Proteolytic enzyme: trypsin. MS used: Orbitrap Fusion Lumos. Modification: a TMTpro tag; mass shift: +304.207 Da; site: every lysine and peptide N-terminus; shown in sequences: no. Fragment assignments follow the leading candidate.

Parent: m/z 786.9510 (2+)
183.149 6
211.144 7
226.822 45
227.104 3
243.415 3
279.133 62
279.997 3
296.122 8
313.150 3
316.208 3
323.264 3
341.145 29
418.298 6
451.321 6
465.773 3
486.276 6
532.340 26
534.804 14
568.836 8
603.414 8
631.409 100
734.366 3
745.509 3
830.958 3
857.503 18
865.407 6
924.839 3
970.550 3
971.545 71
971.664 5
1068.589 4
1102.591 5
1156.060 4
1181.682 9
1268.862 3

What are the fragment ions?
279.133 y2
418.298 b1
532.340 b2
631.409 b3
857.503 b5
971.545 b6
1068.589 b7
1181.682 b8
603.414 a3
183.149 int. PI-28
211.144 int. PI
227.104 int. PE
341.145 int. PEN

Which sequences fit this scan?
LNVPENPIIPY
Confidence: 99%
Not ruled out: none

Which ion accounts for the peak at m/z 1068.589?
The ion at m/z 1068.589 is b7, corresponding to the first 7 residues (LNVPENP), charge 1+.

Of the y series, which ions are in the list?
y2.

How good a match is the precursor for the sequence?
Calculated m/z 786.9515 implies an error of -0.6 ppm.